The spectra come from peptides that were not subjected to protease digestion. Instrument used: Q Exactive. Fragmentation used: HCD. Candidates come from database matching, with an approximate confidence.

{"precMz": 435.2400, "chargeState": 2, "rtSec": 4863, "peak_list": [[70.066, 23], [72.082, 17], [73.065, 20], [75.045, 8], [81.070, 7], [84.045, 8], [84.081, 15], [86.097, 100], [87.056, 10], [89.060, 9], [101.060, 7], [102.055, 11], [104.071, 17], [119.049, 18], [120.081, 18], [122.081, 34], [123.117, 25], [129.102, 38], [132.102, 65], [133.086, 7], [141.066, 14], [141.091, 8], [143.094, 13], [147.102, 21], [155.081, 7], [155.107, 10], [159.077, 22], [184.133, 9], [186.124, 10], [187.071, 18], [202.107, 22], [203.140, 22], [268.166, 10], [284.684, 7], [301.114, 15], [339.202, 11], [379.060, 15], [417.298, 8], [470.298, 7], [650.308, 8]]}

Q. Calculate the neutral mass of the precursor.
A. Computed: 868.465 Da. Method: (m/z − 1.00728) × 2.

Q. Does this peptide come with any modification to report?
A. No.

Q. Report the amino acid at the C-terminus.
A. Leucine or isoleucine [L/I].

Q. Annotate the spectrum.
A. y1 +L (132.10) | y2 +A (203.14) | y5 +GPL (470.30) | b2 +GE (187.07) | b3 +N (301.11) | b7-17 (650.31) | a2 (159.08) | internal GP (155.08) | internal GPL (268.17) | internal GPLA (339.20) | Imm-P (70.07) | Imm-V (72.08) | Imm-E-18 (84.05) | Imm-L/I (86.10) | Imm-N (87.06) | Imm-E (102.06)

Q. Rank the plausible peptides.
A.
1. GENVGPLAL - 0.99

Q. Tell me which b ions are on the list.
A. b2 and b3.

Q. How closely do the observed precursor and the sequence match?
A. With a calculated m/z of 435.2400, the error comes to 0.0 ppm.

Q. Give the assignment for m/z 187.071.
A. Peak m/z 187.071 -> b2: the first 2 residues (GE), charge 1+.